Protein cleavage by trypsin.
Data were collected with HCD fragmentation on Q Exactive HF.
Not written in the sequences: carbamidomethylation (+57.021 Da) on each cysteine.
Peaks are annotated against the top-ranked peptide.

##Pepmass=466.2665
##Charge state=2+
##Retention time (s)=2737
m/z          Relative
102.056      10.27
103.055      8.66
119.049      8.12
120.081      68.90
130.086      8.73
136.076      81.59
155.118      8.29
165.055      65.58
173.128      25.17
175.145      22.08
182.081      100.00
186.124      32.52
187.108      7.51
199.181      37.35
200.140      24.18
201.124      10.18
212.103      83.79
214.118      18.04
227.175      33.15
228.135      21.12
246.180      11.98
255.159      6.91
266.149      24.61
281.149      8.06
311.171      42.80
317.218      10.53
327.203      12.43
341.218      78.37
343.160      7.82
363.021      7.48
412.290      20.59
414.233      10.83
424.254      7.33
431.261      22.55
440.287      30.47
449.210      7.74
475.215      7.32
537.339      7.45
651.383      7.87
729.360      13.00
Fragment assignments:
182.081  y1 +Y
281.149  y2 +V
227.175  b2 +IL
341.218  b3 +N
440.287  b4 +V
537.339  b5 +P
651.383  b6 +N
475.215  y4-NH3
199.181  a2
412.290  a4
311.171  NVP internal
327.203  LNV internal
424.254  LNVP internal
136.076  Y immonium
Peptide matches:
1. ILNVPNVY	0.99
Formula: C44H70N10O12 | Monoisotopic mass: 930.5175 Da | Share of listed intensity explained: 46% | Backbone bonds with an ion: 6 of 7 | Peptide ends: one end was not made by the enzyme | Order taken from the database: none